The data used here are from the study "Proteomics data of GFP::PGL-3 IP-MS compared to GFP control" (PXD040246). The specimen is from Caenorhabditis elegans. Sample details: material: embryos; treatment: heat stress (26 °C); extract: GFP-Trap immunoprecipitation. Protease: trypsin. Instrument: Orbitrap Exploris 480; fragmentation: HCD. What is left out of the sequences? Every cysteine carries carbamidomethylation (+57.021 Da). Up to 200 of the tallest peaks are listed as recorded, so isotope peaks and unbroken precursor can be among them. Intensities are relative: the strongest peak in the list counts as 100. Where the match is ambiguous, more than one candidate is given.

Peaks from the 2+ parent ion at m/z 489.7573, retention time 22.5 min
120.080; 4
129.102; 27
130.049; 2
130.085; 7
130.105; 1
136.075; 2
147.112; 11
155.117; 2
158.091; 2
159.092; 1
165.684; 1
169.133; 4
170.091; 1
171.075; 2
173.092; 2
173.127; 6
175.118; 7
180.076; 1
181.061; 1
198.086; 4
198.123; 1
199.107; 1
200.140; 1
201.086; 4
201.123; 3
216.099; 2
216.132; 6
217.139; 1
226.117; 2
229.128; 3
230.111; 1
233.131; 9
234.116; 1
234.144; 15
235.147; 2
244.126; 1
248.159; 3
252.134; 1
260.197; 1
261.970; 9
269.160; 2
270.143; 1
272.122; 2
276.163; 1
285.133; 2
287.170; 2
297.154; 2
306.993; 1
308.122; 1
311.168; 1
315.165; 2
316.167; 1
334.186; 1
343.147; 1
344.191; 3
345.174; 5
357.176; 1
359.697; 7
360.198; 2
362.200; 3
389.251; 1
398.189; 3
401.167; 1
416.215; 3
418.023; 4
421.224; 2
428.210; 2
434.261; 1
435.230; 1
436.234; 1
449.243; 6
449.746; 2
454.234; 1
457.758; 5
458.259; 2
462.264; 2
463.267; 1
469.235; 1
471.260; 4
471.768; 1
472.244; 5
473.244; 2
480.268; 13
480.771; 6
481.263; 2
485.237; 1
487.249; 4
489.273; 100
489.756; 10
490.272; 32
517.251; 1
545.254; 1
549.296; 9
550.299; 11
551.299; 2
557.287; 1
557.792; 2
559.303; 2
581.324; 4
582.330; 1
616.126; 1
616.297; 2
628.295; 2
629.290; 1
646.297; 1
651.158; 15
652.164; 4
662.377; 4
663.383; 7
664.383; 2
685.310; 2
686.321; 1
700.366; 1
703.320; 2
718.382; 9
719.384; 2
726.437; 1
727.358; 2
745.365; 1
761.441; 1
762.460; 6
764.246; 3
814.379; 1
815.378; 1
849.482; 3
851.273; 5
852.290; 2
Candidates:
- M[+15.9949]IHFTVSK 0.99
Molecular formula: C44H71N11O12S
Calculated mass: 977.5004 Da
Precursor mass error: -0.4 ppm
Backbone bonds with an ion: 6 of 7
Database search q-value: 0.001
From protein: dTDP-D-glucose 4,6-dehydratase (bus-5, Q20697)
Position in protein: 269-276
Observed mass: 977.500 Da
Peak assignments: 120.08 imm F | 129.10 y1-H2O | 130.09 y1-NH3 | 130.11 y1-H2O iso1 | 147.11 y1 | 216.13 y2-H2O | 233.13 a2 | 234.14 y2 | 235.15 y2 iso1 | 334.19 b3-CH4SO | 359.70 y6^2 | 360.20 y6^2 iso1 | 398.19 b3 | 434.26 y4 | 457.76 precursor-CH4SO^2 | 458.26 precursor-CH4SO^2 iso1 | 489.76 precursor^2 | 545.25 b4 | 581.32 y5 | 582.33 y5 iso1 | 628.30 b5-H2O | 646.30 b5 | 700.37 y6-H2O | 718.38 y6 | 719.38 y6 iso1 | 727.36 b6-H2O | 745.37 b6 | 814.38 b7-H2O | 815.38 b7-H2O iso1